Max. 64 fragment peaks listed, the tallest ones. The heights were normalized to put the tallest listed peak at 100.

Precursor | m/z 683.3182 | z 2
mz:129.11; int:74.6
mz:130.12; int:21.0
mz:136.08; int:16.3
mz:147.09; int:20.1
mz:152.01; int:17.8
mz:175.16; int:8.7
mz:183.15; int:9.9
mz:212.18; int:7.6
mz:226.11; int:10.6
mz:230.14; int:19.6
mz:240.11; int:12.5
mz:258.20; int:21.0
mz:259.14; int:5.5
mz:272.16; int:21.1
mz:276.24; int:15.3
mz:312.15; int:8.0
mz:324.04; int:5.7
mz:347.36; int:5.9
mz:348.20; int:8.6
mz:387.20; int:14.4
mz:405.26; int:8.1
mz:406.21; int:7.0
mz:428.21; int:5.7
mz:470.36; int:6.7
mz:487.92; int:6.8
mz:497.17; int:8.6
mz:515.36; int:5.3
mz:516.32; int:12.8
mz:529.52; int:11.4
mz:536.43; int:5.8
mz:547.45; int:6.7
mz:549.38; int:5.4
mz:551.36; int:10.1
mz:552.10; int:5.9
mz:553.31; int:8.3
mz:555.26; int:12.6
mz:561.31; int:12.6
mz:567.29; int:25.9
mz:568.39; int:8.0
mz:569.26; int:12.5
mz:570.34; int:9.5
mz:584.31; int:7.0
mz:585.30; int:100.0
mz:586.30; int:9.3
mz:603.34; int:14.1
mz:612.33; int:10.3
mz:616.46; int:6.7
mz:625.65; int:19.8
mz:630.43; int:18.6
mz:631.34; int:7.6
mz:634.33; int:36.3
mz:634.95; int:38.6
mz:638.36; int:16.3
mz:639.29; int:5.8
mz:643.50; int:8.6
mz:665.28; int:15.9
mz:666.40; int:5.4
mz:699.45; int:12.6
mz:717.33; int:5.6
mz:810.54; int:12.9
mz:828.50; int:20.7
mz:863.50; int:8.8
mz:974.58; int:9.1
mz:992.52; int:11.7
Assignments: 147.09 is y1+ | 129.11 is y1-H2O+ | 387.20 is y3-NH3+ | 616.46 is y5-H2O+ | 405.26 is b3-H2O+ | 547.45 is b5-H2O+ | 561.31 is b10-H3PO4++ | 258.20 is b2-H2O+ or y2-H2O+ | 276.24 is y2+ or b2+ | 992.52 is y9-H3PO4+ or b9-H3PO4+
Likeliest peptide: KM(+15.99)FAAS(+79.97)VMKEK (0.90) / KMFAAS(+79.97)VM(+15.99)KEK (0.10)
Same sequence; the site is what is uncertain.
Elemental formula: C56H97N14O19PS2 | Precursor error: -1.1 ppm | Explained intensity: 21% | Measured neutral mass: 1364.622 Da

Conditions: Sample origin: Mus musculus. Instrument | Orbitrap Fusion Lumos. The fragment scans are low resolution (about ±0.5 m/z).